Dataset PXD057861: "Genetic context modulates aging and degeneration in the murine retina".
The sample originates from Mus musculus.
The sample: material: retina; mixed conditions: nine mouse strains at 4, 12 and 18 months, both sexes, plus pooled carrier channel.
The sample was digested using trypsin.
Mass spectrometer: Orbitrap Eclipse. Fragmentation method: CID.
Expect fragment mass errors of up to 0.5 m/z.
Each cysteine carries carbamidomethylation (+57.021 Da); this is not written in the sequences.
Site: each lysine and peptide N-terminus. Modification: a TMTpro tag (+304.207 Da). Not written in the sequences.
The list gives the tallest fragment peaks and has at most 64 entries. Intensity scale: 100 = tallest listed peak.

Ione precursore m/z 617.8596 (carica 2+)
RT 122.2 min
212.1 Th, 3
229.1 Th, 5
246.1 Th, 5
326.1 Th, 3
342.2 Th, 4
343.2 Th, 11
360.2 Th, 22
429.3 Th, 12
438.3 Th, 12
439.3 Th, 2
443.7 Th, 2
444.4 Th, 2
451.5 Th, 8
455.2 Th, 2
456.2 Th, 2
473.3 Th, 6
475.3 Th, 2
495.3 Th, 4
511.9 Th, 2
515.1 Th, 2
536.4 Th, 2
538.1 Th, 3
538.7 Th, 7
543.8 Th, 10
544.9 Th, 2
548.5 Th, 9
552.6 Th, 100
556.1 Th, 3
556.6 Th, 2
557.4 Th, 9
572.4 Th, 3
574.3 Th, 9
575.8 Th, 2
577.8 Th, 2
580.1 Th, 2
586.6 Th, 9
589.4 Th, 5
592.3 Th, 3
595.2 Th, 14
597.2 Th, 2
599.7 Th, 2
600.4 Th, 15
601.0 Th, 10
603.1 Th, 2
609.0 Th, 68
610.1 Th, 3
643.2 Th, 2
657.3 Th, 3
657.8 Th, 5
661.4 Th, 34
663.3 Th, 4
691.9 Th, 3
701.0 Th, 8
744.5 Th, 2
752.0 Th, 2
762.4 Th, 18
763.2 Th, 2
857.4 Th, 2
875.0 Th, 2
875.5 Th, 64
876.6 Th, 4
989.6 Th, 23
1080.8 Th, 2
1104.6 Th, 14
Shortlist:
1. GWLTINNI	99%
Modified residues: only the fixed ones; Monoisotopic mass: 1233.7042 Da; Precursor error: +0.4 ppm; Matched intensity: 49%; Cleavages seen: 5 of 7; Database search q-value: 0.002; Measured neutral mass: 1233.705 Da; Cleavage: one end was not made by the enzyme
Peak annotations: 229.1 -> y2-NH3, 246.1 -> y2, 342.2 -> y3-H2O, 343.2 -> y3-NH3, 360.2 -> y3, 456.2 -> y4-NH3, 473.3 -> y4, 548.5 -> b2, 557.4 -> y5-NH3, 574.3 -> y5, 609.0 -> p-H2O^2, 661.4 -> b3, 744.5 -> b4-H2O, 762.4 -> b4, 857.4 -> b5-H2O, 875.5 -> b5, 876.6 -> b5+i, 989.6 -> b6